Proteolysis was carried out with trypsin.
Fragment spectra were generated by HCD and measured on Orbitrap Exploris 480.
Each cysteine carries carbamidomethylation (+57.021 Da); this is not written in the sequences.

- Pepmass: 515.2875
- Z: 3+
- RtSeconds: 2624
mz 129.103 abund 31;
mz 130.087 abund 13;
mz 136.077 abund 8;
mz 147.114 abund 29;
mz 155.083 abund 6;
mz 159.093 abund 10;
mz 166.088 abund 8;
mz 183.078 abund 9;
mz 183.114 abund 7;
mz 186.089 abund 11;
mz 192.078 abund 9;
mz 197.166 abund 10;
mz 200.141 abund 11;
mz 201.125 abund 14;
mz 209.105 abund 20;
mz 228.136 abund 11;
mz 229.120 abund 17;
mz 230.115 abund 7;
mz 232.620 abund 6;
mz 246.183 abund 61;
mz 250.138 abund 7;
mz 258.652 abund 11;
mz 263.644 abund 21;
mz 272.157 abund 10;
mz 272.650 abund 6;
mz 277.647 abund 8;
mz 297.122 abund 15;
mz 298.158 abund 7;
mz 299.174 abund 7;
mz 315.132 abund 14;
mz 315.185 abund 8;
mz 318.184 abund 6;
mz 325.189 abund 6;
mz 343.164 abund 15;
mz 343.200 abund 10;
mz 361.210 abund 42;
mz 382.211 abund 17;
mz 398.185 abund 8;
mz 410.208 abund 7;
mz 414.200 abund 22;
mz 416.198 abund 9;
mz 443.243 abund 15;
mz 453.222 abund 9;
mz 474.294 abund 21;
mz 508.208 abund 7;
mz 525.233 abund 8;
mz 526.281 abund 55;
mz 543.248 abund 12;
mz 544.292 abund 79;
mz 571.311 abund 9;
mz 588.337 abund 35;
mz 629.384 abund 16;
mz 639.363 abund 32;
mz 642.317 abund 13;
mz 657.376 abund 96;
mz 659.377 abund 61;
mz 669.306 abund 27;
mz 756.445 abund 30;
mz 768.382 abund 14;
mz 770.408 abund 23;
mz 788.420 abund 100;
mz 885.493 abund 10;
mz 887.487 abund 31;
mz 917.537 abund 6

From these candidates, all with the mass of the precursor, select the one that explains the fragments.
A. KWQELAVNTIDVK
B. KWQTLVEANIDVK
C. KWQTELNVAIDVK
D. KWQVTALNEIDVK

Best fit: B

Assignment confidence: 99%
Assigned peaks: y1 = 147.114; y2 = 246.183; y3 = 361.210; y4 = 474.294; y5 = 588.337; y6 = 659.377; y7 = 788.420; y8 = 887.487; b2 = 315.185; b3 = 443.243; b4 = 544.292; b4 2+ = 272.650; b5 = 657.376; b6 = 756.445; b7 = 885.493; y1-H2O = 129.103; y1-NH3 = 130.087; y3-H2O = 343.200; y5-NH3 = 571.311; y7-H2O = 770.408; b2-NH3 = 298.158; b4-H2O = 526.281; b4-H2O 2+ = 263.644; b5-H2O = 639.363; a5 = 629.384; int. AN = 186.089; int. NI-CO = 200.141; int. VE-CO = 201.125; int. NI = 228.136; int. VE = 229.120; int. QT = 230.115; int. EAN-H2O = 297.122; int. ANI = 299.174; int. EAN = 315.132; int. NID = 343.164; int. WQT-H2O = 398.185; int. VEAN = 414.200; int. WQT = 416.198; immonium W = 159.093